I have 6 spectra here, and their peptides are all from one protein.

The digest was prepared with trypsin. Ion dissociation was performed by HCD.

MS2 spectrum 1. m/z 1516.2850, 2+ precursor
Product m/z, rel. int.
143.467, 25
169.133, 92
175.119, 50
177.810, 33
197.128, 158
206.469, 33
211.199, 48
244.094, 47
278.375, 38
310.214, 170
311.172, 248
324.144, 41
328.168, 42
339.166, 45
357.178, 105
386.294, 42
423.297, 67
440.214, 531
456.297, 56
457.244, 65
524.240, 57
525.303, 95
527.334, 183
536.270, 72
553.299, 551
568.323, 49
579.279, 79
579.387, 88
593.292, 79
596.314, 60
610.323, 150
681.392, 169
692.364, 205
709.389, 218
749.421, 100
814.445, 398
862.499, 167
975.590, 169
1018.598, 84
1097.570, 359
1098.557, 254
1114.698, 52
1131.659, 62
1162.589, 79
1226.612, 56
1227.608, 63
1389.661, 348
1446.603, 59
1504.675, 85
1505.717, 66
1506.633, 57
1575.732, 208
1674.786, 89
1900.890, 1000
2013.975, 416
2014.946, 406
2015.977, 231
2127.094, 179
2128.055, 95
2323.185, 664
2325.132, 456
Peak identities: {"y1+ +R": 175.119, "y4+ +PLA": 456.297, "y5+ +A": 527.334, "y8+ +TGE": 814.445, "y11+ +PAD": 1097.570, "y12+ +E": 1226.612, "y13+ +Y": 1389.661, "y14+ +D": 1504.675, "y15+ +A": 1575.732, "y16+ +V": 1674.786, "y18+ +PE": 1900.890, "y19+ +L": 2013.975, "y20+ +I": 2127.094, "y22+ +PV": 2323.185, "b6+": 596.314, "b7+ +L": 709.389, "b10+ +PVI": 1018.598, "b11+ +L": 1131.659, "b6-NH3+": 579.279, "b7-NH3+": 692.364, "a7+": 681.392, "int(VP-CO)": 169.133, "int(VP)": 197.128, "int(NE)": 244.094, "int(LPV)": 310.214, "int(PVN)": 311.172, "int(NEL-H2O)": 339.166, "int(NEL)": 357.178, "int(LPVI)": 423.297, "int(PVNE)": 440.214, "int(PVNEL)": 553.299, "y12+ iso1": 1227.608}
Interpretation: GVPVNELPVILPEVADYEPADTGEAPLAR, probability 99%

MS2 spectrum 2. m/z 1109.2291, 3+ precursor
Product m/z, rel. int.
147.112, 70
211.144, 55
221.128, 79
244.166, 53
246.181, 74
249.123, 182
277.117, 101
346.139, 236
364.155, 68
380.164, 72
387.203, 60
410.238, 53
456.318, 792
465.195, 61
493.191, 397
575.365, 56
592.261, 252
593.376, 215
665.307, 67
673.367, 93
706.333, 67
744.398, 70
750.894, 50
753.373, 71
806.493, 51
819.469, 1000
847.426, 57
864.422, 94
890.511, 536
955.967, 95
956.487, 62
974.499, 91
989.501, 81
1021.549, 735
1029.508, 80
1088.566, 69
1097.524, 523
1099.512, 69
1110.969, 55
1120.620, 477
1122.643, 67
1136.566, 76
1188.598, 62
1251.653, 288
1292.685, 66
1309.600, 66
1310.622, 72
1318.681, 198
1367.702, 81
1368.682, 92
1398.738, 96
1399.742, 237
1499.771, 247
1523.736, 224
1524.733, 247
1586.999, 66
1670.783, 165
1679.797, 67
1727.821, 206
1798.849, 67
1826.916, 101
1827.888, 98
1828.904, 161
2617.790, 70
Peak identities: {"y1+ +K": 147.112, "y2+ +V": 246.181, "y4+ +PL": 456.318, "y5+ +H": 593.376, "y7+ +PE": 819.469, "y7++": 410.238, "y8+ +A": 890.511, "y9+ +M": 1021.549, "y10+ +V": 1120.620, "y11+ +M": 1251.653, "y12+ +F": 1398.738, "y13+ +T": 1499.771, "y24++": 1367.702, "b3+ +DTF": 364.155, "b4+ +E": 493.191, "b5+ +V": 592.261, "b9+": 1097.524, "b11+ +PD": 1309.600, "b13+ +TL": 1523.736, "b14+ +F": 1670.783, "b15+ +G": 1727.821, "b15++": 864.422, "b16+ +V": 1826.916, "b3-H2O+": 346.139, "b13-H2O++": 753.373, "b17-NH3++": 955.967, "b18-NH3++": 1029.508, "a4+": 465.195, "int(PL)": 211.144, "int(TF-CO)": 221.128, "int(TF)": 249.123, "int(FE)": 277.117, "int(TFM)": 380.164, "int(PEHPLV)": 673.367, "b13+ iso1": 1524.733}
Interpretation: DTFEVFTTRPDTLFGVTFMVMAPEHPLVK, probability 99%

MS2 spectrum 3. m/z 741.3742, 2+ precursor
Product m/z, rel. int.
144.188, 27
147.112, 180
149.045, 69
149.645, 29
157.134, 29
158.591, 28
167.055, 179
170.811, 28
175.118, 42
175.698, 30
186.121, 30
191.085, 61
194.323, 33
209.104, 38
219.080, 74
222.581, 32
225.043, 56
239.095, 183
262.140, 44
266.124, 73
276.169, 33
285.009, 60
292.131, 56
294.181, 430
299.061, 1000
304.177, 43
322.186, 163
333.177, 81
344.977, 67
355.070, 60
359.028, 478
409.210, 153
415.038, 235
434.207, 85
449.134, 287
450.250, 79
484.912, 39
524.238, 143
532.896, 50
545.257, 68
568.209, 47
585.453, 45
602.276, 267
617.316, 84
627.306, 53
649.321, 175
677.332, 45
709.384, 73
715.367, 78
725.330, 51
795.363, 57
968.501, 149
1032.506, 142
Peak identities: {"y1+ +K": 147.112, "y3+ +GE": 333.177, "y5+ +PD": 545.257, "y6+ +G": 602.276, "y7+ +L": 715.367, "y10+ +GM(ox)I": 1032.506, "y12++ +HQ": 649.321, "b3+ +LAH": 322.186, "b4+ +Q": 450.250, "y10-CH4SO+": 968.501, "y12-CH4SO++": 617.316, "b3-H2O+": 304.177, "a2+": 157.134}
Interpretation: LAHQGM(ox)ILGPDGEK, probability 99%

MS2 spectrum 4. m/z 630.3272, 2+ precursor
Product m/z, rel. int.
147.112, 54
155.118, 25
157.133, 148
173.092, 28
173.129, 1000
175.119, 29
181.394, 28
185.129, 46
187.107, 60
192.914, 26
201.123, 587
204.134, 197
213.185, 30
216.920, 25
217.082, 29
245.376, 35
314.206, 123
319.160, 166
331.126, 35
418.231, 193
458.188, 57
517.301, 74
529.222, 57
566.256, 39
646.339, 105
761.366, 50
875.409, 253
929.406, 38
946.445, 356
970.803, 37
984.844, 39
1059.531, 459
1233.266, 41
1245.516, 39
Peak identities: {"y1+ +K": 147.112, "y2+ +G": 204.134, "y3+ +D": 319.160, "y4+ +V": 418.231, "y5+ +V": 517.301, "y6+ +E": 646.339, "y7+ +D": 761.366, "y8+ +N": 875.409, "y9+ +A": 946.445, "y10+ +L": 1059.531, "b2+ +TV": 201.123, "b3+ +L": 314.206, "y2-NH3+": 187.107, "a2+": 173.129, "int(LA-CO)": 157.133, "int(LA)": 185.129, "int(NDEV)": 458.188}
Interpretation: TVLANDEVVDGK, probability 99%

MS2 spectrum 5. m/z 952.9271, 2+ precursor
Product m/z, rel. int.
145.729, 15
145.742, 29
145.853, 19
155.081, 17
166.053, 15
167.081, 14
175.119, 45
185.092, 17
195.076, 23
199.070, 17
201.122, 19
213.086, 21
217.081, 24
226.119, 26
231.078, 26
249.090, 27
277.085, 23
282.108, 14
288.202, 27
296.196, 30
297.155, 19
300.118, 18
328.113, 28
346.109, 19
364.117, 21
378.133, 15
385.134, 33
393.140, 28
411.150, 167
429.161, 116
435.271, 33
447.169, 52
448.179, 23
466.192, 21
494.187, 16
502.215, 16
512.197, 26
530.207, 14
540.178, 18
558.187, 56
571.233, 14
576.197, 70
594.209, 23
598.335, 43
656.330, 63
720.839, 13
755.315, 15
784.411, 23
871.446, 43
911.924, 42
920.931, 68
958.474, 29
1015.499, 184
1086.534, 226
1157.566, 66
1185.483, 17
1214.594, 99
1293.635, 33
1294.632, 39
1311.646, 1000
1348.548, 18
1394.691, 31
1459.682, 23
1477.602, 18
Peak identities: {"y1+ +R": 175.119, "y2+ +L": 288.202, "y3+ +F": 435.271, "y4+ +Y": 598.335, "y5+ +W": 784.411, "y6+ +S": 871.446, "y7+ +S": 958.474, "y8+ +G": 1015.499, "y9+ +A": 1086.534, "y10+ +A": 1157.566, "y11+ +G": 1214.594, "y12+ +P": 1311.646, "y12++": 656.330, "b4+": 447.169, "b5+ +M(ox)": 594.209, "y12-H2O+": 1293.635, "y13-CH4SO+": 1394.691, "y13-H2O++": 720.839, "b2-H2O+": 213.086, "b3-H2O+": 328.113, "b4-H2O+": 429.161, "b5-CH4SO+": 530.207, "b5-H2O+": 576.197, "b8-CH4SO+": 755.315, "parent-CH4SO++": 920.931, "int(PG)": 155.081, "int(TD-H2O)": 199.070, "int(TD)": 217.081, "int(PGA)": 226.119, "int(TM(ox)-H2O)": 231.078, "int(TM(ox))": 249.090, "int(PGAA)": 297.155, "int(DTM(ox)-H2O)": 346.109, "int(DTM(ox))": 364.117, "y12-H2O+ iso1": 1294.632}
Interpretation: ETDTM(ox)PGAAGSSWYFLR, probability 99%

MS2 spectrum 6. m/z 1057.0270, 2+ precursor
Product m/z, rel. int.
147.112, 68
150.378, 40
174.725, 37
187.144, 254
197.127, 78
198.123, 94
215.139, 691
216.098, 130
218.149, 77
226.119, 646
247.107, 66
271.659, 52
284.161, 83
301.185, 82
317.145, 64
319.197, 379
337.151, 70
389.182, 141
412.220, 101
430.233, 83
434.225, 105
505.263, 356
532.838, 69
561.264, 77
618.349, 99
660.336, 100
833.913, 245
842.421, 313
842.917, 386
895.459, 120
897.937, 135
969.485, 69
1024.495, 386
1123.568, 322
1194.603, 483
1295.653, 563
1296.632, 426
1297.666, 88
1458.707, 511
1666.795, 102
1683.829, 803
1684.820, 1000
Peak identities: {"y1+ +K": 147.112, "y2+ +A": 218.149, "y3+ +T": 319.197, "y4+ +D": 434.225, "y5+ +A": 505.263, "y6+ +I": 618.349, "y8+ +NY": 895.459, "y9+ +E": 1024.495, "y10+ +V": 1123.568, "y11+ +A": 1194.603, "y12+ +T": 1295.653, "y13+ +Y": 1458.707, "y15+ +PQ": 1683.829, "y15++": 842.421, "b2+ +IT": 215.139, "b4+ +SQ": 430.233, "y3-H2O+": 301.185, "y15-NH3+": 1666.795, "y15-NH3++": 833.913, "y16-NH3++": 897.937, "b2-H2O+": 197.127, "b3-H2O+": 284.161, "b4-H2O+": 412.220, "a2+": 187.144, "int(QP-CO)": 198.123, "int(SQ)": 216.098, "int(QP)": 226.119, "int(TSQ)": 317.145, "int(PQY)": 389.182, "int(PQYTAV)": 660.336, "y15++ iso1": 842.917, "y15+ iso1": 1684.820}
Interpretation: ITSQPQYTAVENYIADTAK, probability 99%

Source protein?
Leucine--tRNA ligase (leuS, Q6MQU3, Bdellovibrio bacteriovorus).

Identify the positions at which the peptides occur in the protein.
TVLANDEVVDGK (163-174), DTFEVFTTRPDTLFGVTFMVMAPEHPLVK (239-267), ITSQPQYTAVENYIADTAK (269-287), GVPVNELPVILPEVADYEPADTGEAPLAR (434-462), ETDTMPGAAGSSWYFLR (479-495), LAHQGMILGPDGEK (556-569).

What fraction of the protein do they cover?
15% of the protein: 120 of 796 residues.